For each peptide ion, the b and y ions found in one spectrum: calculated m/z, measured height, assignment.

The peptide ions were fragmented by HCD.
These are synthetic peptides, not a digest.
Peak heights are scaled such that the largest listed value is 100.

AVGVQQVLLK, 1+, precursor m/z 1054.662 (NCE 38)
171.113 34 "b_2"
228.134 100 "b_3"
260.197 29 "y_2"
327.203 57 "b_4"
455.261 26 "b_5"
472.349 27 "y_4"
583.320 38 "b_6"
682.388 32 "b_7"

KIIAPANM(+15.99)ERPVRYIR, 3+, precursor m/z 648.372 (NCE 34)
175.119 58 "y_1"
242.186 23 "b_2"
288.203 4 "y_2"
355.270 17 "b_3"
426.307 11 "b_4"
451.266 6 "y_3"
480.299 15 "y_7²⁺"
544.820 9 "y_8²⁺"
710.878 6 "y_11²⁺"
759.404 69 "y_12²⁺"
794.922 54 "y_13²⁺"
803.489 5 "y_6"
851.464 100 "y_14²⁺"
855.476 6 "b_8"
908.007 29 "y_15²⁺"

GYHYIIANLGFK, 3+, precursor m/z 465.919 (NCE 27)
147.113 14 "y_1"
221.092 1 "b_2"
232.647 3 "y_4²⁺"
289.668 2 "y_5²⁺"
294.181 14 "y_2"
317.653 3 "b_5²⁺"
325.187 2 "y_6²⁺"
351.203 57 "y_3"
358.151 23 "b_3"
374.195 1 "b_6²⁺"
381.729 3 "y_7²⁺"
409.713 1 "b_7²⁺"
464.287 34 "y_4"
466.735 1 "b_8²⁺"
521.214 49 "b_4"
551.788 1 "b_10²⁺"
578.330 55 "y_5"
588.332 2 "y_10²⁺"
634.298 79 "b_5"
649.367 100 "y_6"
669.864 1 "y_11²⁺"
747.382 18 "b_6"
762.451 16 "y_7"
818.420 9 "b_7"
875.535 1 "y_8"
932.462 8 "b_8"

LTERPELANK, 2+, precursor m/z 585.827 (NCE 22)
147.113 50 "y_1"
215.139 16 "b_2"
261.156 54 "y_2"
332.193 19 "y_3"
414.240 15 "y_7²⁺"
445.277 48 "y_4"
455.753 7 "b_8²⁺"
500.283 18 "b_4"
512.775 14 "b_9²⁺"
529.285 15 "y_9²⁺"
671.372 18 "y_6"
726.378 47 "b_6"
839.462 35 "b_7"
910.499 100 "b_8"
956.516 10 "y_8"
1024.542 69 "b_9"

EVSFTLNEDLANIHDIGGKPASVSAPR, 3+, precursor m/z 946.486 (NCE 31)
175.119 4 "y_1"
229.118 28 "b_2"
272.172 12 "y_2"
316.150 17 "b_3"
343.209 4 "y_3"
392.719 5 "y_8²⁺"
430.241 14 "y_4"
463.219 5 "b_4"
485.277 2 "y_10²⁺"
513.788 5 "y_11²⁺"
529.309 4 "y_5"
564.266 9 "b_5"
570.330 10 "y_12²⁺"
616.341 8 "y_6"
627.844 6 "y_13²⁺"
677.350 3 "b_6"
687.378 7 "y_7"
696.373 30 "y_14²⁺"
752.915 11 "y_15²⁺"
784.431 90 "y_8"
809.937 24 "y_16²⁺"
845.455 41 "y_17²⁺"
901.997 46 "y_18²⁺"
912.526 4 "y_9"
920.436 3 "b_8"
959.511 46 "y_19²⁺"
969.548 10 "y_10"
1024.032 40 "y_20²⁺"
1026.569 44 "y_11"
1081.053 100 "y_21²⁺"
1137.595 60 "y_22²⁺"
1139.653 29 "y_12"
1188.119 63 "y_23²⁺"
1219.584 2 "b_11"
1254.680 24 "y_13"
1261.654 13 "y_24²⁺"
1305.170 27 "y_25²⁺"
1391.739 28 "y_14"
1504.823 5 "y_15"
1618.866 4 "y_16"
1689.903 3 "y_17"
1698.797 2 "b_15"

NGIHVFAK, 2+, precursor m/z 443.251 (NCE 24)
147.113 25 "y_1"
172.072 42 "b_2"
218.150 13 "y_2"
285.156 33 "b_3"
301.176 23 "y_5²⁺"
357.719 16 "y_6²⁺"
365.218 26 "y_3"
386.229 48 "y_7²⁺"
422.215 13 "b_4"
464.287 24 "y_4"
521.283 12 "b_5"
601.346 100 "y_5"
668.352 10 "b_6"
714.430 13 "y_6"
739.389 19 "b_7"
771.451 11 "y_7"

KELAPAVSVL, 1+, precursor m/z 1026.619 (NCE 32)
231.170 5 "y_2"
258.145 16 "b_2"
318.202 2 "y_3"
371.229 12 "b_3"
417.271 6 "y_4"
442.266 55 "b_4"
539.319 12 "b_5"
585.361 100 "y_6"
610.356 30 "b_6"
656.398 15 "y_7"
709.424 77 "b_7"
796.456 34 "b_8"
895.525 36 "b_9"